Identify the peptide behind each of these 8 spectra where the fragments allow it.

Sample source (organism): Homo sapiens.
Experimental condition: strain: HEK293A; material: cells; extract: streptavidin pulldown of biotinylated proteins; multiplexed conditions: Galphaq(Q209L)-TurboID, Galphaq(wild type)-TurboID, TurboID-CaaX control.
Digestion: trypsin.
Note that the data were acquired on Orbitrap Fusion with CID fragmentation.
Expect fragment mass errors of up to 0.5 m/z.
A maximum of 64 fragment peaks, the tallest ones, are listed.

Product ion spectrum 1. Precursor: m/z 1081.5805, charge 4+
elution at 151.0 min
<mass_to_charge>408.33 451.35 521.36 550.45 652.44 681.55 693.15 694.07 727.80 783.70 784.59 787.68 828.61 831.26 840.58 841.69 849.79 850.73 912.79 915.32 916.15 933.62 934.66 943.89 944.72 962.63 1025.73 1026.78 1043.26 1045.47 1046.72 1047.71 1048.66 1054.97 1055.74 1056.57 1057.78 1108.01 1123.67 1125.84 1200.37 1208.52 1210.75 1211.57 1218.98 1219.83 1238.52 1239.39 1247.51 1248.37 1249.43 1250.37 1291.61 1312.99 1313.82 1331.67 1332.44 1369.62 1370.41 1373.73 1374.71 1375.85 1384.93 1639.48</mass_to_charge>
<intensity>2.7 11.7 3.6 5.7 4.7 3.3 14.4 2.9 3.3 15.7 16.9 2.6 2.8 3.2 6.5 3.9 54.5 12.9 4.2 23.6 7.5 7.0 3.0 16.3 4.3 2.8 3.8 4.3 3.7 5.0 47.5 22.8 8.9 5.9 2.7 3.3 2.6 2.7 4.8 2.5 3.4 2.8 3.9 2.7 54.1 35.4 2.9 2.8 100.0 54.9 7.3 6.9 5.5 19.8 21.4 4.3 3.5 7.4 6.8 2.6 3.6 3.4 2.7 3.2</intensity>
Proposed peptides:
- (tmtpro)-NVTASGVIPQISLIMGPC(cam)AGGAVYSPALTDFTFMVK(tmtpro) with an M+2 precursor - 55%
- (tmtpro)-N(deam)VTASGVIPQISLIMGPC(cam)AGGAVYSPALTDFTFMVK(tmtpro) with an M+1 precursor - 25%
- (tmtpro)-NVTASGVIPQ(deam)ISLIMGPC(cam)AGGAVYSPALTDFTFMVK(tmtpro) with an M+1 precursor - 10%
Either deamidation, or the instrument picked a heavier isotope.
Species: Homo sapiens
Measured neutral mass: 4322.293 Da (M+2 peak)
Matched peaks (best match): 451.35 -> y1; 550.45 -> y2; 681.55 -> y3; 693.15 -> b11++; 787.68 -> y11++; 828.61 -> y4; 849.79 -> b14++; 915.32 -> b15++; 933.62 -> b7; 934.66 -> b7 M+1; 943.89 -> b16++; 1046.72 -> b8; 1047.71 -> b8 M+1; 1200.37 -> b22++; 1218.98 -> y20++; 1247.51 -> y21++; 1312.99 -> y22++; 1384.93 -> b11

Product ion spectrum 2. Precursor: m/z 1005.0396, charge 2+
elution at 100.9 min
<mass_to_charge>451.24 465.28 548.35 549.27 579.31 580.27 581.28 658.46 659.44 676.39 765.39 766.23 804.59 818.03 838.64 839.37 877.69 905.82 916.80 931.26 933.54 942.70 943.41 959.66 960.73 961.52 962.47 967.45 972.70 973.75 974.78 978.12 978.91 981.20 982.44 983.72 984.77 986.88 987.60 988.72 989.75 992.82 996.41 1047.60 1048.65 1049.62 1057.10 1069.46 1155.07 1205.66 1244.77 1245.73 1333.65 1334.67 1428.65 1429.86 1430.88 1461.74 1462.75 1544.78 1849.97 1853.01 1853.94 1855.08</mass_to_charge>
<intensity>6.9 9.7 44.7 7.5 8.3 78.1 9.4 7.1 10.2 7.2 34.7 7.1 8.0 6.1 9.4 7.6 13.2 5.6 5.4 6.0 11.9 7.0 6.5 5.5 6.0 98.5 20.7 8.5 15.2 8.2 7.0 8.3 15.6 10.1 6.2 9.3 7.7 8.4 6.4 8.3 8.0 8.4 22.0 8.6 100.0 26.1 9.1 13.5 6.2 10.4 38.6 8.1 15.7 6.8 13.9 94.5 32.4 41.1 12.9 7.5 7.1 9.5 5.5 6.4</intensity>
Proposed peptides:
- (tmtpro)-C(cam)N(deam)GQPVPFQQPK(tmtpro) - 95%
Modified residues: a TMTpro tag on the N-terminus, carbamidomethylation on C1, deamidation on N2 and a TMTpro tag on K12
Calculated mass: 2008.0697 Da
Backbone bonds with an ion: 8 of 11
Species: Homo sapiens
Measured neutral mass: 2008.065 Da
Matched peaks: 451.24 -> y1; 465.28 -> b1; 548.35 -> y2; 549.27 -> y2 M+1; 580.27 -> b2; 581.28 -> b2 M+1; 658.46 -> y3-H2O; 659.44 -> y3-NH3; 676.39 -> y3; 765.39 -> b4; 766.23 -> b4 M+1; 804.59 -> y4; 933.54 -> y5-H2O or a6; 943.41 -> b6-H2O; 961.52 -> b6; 962.47 -> b6 M+1; 996.41 -> precursor-H2O++; 1048.65 -> y6; 1049.62 -> y6 M+1; 1205.66 -> b8; 1244.77 -> y8; 1245.73 -> y8 M+1; 1333.65 -> b9; 1334.67 -> b9 M+1; 1429.86 -> y10; 1430.88 -> y10 M+1; 1461.74 -> b10; 1462.75 -> b10 M+1; 1544.78 -> y11

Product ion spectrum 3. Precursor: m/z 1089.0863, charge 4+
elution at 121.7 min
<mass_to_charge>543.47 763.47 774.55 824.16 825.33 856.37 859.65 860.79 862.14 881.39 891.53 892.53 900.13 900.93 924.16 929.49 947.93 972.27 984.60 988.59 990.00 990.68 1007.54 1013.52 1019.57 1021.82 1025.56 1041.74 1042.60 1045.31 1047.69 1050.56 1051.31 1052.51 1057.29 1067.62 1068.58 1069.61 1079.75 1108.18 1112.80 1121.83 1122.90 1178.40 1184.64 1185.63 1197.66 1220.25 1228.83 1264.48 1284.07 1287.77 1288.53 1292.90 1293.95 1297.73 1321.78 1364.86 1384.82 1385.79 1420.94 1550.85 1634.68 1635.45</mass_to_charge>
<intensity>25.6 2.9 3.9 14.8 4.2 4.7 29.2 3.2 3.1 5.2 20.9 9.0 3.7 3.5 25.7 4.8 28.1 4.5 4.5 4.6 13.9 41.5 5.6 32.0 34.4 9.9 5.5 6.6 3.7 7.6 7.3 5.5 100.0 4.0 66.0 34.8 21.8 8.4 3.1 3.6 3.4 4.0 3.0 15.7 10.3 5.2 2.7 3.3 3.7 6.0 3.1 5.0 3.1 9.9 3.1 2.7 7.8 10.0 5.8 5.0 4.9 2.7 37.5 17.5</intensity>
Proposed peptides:
- (tmtpro)-AETEHNK(tmtpro)EVAPQVSLLTQGGAAQSLVPPGASLATESR with an M+1 precursor - 35%
- (tmtpro)-AETEHNK(tmtpro)EVAPQVSLLTQ(deam)GGAAQSLVPPGASLATESR - 20%
- (tmtpro)-AETEHNK(tmtpro)EVAPQ(deam)VSLLTQGGAAQSLVPPGASLATESR - 15%
- (tmtpro)-AETEHN(deam)K(tmtpro)EVAPQVSLLTQGGAAQSLVPPGASLATESR - 10%
- other - 20%
Measured neutral mass: 4352.316 Da (M+1 peak)
Matched peaks (best match): 543.47 -> y11++; 763.47 -> y7; 774.55 -> b8++; 824.16 -> b9++; 859.65 -> b10++; 891.53 -> y9; 892.53 -> y9 M+1; 924.16 -> b21+++; 947.93 -> b22+++; 972.27 -> b12++; 988.59 -> y10; 990.68 -> y21-H2O++ or b23+++; 1019.57 -> b24+++; 1021.82 -> b13++; 1057.29 -> b25+++; 1067.62 -> y11-H2O; 1068.58 -> y11-H2O M+1; 1121.83 -> b15++; 1178.40 -> b16++; 1184.64 -> y12; 1185.63 -> y12 M+1; 1228.83 -> b17++; 1292.90 -> b18++; 1297.73 -> y13; 1364.86 -> b35+++; 1384.82 -> y14; 1385.79 -> y14 M+1; 1420.94 -> b22++; 1634.68 -> b26++

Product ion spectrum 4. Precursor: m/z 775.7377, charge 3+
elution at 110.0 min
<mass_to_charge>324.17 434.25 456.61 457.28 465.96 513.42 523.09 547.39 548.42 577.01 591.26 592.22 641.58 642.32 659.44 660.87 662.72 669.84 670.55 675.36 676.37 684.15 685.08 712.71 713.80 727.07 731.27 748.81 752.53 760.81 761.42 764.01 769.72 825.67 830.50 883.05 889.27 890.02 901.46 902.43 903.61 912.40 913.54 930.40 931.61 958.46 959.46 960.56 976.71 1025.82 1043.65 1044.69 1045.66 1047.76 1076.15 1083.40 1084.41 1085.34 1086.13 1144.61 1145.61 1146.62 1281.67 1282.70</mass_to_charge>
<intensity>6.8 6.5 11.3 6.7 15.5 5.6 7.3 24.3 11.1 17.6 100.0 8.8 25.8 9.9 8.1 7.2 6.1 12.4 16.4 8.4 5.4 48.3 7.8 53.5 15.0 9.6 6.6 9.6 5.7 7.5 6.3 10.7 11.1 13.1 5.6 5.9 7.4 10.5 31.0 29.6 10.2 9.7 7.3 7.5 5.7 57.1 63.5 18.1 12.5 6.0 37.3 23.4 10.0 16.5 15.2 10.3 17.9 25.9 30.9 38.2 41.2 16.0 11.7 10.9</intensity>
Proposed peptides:
- (tmtpro)-ELPGQ(deam)TLHWGPEATEAAGR - 85%
- other - 15%
Modified residues: a TMTpro tag on the N-terminus and deamidation on Q5
Calculated mass: 2324.1722 Da
Backbone bonds with an ion: 13 of 18
Species: Homo sapiens
Measured neutral mass: 2324.191 Da
Matched peaks: 434.25 -> b1; 547.39 -> b2; 548.42 -> b2 M+1; 591.26 -> b8++; 641.58 -> y12++; 675.36 -> y7; 684.15 -> b9++; 712.71 -> b10++; 748.81 -> y14++; 752.53 -> b11-H2O++; 761.42 -> b11++; 830.50 -> b5; 890.02 -> y17++; 901.46 -> y9; 912.40 -> b14++; 958.46 -> y10; 976.71 -> b15++; 1047.76 -> b17++; 1076.15 -> b18++; 1144.61 -> y11; 1281.67 -> y12; 1282.70 -> y12 M+1

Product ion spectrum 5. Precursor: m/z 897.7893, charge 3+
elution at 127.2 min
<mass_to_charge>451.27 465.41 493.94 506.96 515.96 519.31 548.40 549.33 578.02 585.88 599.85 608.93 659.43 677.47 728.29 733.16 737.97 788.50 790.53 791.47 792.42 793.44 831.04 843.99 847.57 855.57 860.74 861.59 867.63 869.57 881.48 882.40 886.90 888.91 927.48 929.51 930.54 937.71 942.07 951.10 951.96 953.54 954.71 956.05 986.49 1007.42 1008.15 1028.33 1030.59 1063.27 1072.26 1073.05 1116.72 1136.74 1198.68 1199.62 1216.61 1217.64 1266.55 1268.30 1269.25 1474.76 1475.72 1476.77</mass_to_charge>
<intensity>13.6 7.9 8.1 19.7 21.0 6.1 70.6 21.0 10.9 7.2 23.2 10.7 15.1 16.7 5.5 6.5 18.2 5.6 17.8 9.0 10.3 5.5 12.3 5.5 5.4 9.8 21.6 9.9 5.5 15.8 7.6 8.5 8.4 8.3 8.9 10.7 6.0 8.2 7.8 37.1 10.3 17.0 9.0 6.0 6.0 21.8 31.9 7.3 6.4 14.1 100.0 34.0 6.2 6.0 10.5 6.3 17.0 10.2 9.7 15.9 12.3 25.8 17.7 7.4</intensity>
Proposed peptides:
- (tmtpro)-DVC(cam)IHTWPC(cam)TYYLEPK(tmtpro) with an M+1 precursor - 99%
Modified residues: a TMTpro tag on the N-terminus, carbamidomethylation on C3, carbamidomethylation on C9 and a TMTpro tag on K16
Calculated mass: 2689.3530 Da
Backbone bonds with an ion: 12 of 15
Species: Homo sapiens
Measured neutral mass: 2690.346 Da (M+1 peak)
Matched peaks: 451.27 -> y1; 465.41 -> b5++; 515.96 -> b6++; 519.31 -> b2; 548.40 -> y2; 549.33 -> y2 M+1; 608.93 -> b7++; 659.43 -> y3-H2O; 677.47 -> y3; 737.97 -> y9++; 790.53 -> y4; 791.47 -> y4 M+1; 792.42 -> b4; 793.44 -> b4 M+1; 831.04 -> y10++; 869.57 -> b11++; 881.48 -> y11++; 929.51 -> b5; 930.54 -> b5 M+1; 942.07 -> b12-H2O++; 951.10 -> b12++; 953.54 -> y5; 954.71 -> y5 M+1; 1007.42 -> b13++; 1030.59 -> b6; 1072.26 -> b14++; 1116.72 -> y6; 1198.68 -> b7-H2O; 1216.61 -> b7; 1217.64 -> y7; 1474.76 -> y9; 1475.72 -> y9 M+1

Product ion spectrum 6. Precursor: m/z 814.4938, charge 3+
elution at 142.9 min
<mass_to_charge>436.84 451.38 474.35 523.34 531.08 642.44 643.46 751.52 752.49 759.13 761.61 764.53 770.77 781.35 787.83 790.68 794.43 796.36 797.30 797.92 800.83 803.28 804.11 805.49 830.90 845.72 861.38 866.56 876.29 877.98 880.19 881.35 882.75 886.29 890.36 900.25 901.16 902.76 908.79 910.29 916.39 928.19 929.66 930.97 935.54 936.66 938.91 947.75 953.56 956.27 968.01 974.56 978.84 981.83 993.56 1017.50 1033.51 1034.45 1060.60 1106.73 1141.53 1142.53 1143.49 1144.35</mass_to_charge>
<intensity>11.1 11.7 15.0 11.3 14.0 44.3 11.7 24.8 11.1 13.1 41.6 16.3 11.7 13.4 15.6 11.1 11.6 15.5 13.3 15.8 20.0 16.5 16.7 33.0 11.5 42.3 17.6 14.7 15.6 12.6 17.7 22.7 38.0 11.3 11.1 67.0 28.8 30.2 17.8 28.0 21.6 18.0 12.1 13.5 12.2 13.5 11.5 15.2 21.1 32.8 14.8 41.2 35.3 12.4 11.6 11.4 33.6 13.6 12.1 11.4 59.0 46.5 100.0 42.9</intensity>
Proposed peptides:
- (tmtpro)-AFLDQVFQLK(tmtpro)PGLSLR with an M+1 precursor - 50%
- other - 50%
Measured neutral mass: 2440.460 Da (M+1 peak)
Matched peaks: 523.34 -> b2; 642.44 -> y6; 643.46 -> y6 M+1; 751.52 -> b4; 752.49 -> b4 M+1; 845.72 -> y12++; 900.25 -> b10++; 978.84 -> b6; 1033.51 -> y15++ or b13++

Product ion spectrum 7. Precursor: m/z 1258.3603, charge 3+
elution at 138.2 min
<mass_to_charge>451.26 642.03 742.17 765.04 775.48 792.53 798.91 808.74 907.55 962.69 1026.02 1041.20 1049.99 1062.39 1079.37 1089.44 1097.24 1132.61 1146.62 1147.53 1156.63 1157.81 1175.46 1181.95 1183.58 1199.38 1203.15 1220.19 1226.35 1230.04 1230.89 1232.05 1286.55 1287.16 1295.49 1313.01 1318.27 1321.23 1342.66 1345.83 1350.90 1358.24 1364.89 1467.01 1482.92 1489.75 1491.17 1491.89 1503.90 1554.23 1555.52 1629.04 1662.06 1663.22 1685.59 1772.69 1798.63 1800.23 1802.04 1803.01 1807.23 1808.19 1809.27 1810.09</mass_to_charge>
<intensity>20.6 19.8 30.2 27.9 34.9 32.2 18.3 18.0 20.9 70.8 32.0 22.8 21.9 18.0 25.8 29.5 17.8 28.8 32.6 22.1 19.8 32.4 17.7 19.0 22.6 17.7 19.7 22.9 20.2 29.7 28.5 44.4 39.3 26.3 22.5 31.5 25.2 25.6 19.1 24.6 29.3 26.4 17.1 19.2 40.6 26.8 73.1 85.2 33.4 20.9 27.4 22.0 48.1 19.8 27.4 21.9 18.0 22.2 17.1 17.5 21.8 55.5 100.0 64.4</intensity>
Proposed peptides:
- (tmtpro)-VEANSTLLN(deam)VHIVFEGEK(tmtpro)EFDQNVK(tmtpro) - 30%
- other - 70%
Measured neutral mass: 3772.059 Da
Matched peaks: 451.26 -> y1; 775.48 -> y4-NH3; 792.53 -> y4; 798.91 -> b12++; 808.74 -> y8++; 907.55 -> y5; 1079.37 -> b17++; 1089.44 -> y13++; 1132.61 -> b8; 1183.58 -> y7; 1321.23 -> y17++; 1491.17 -> b21++; 1555.52 -> b22++; 1662.06 -> b24++; 1685.59 -> y24++; 1802.04 -> y10; 1803.01 -> y10 M+1

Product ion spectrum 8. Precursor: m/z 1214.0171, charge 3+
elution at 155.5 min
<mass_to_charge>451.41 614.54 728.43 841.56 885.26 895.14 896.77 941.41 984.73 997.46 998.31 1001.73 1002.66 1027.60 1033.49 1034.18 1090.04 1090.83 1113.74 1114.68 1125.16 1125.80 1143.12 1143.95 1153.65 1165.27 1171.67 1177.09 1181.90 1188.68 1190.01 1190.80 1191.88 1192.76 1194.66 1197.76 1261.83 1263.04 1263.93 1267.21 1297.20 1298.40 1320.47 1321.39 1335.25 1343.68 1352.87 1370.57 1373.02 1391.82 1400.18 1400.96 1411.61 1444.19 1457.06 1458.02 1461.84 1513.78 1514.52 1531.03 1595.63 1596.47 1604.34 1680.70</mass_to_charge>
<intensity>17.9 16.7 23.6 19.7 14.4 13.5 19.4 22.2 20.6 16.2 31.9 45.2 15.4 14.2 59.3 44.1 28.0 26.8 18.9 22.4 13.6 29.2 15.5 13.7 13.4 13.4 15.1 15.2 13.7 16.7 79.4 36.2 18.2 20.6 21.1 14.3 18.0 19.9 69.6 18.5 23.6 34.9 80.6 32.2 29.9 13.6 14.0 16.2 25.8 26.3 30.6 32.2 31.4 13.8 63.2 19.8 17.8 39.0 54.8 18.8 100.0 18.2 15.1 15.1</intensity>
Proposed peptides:
- (tmtpro)-FVAGIHGN(deam)APVGTELLLALAEFLC(cam)LNYK(tmtpro) - 90%
Modified residues: a TMTpro tag on the N-terminus, deamidation on N8, carbamidomethylation on C24 and a TMTpro tag on K28
Calculated mass: 3639.0032 Da
Backbone bonds with an ion: 13 of 27
Species: Homo sapiens
Measured neutral mass: 3639.029 Da
Matched peaks: 451.41 -> y1; 614.54 -> y2; 728.43 -> y3; 841.56 -> y4; 885.26 -> b15++; 941.41 -> b16++; 998.31 -> b17++; 1001.73 -> y5; 1002.66 -> y5 M+1; 1033.49 -> b18++; 1090.04 -> b19++; 1114.68 -> y6; 1125.80 -> b20++; 1190.01 -> b21++; 1261.83 -> y7; 1263.93 -> b22++; 1320.47 -> b23++; 1400.18 -> b24++; 1457.06 -> b25++; 1461.84 -> y9; 1513.78 -> b26++; 1595.63 -> b27++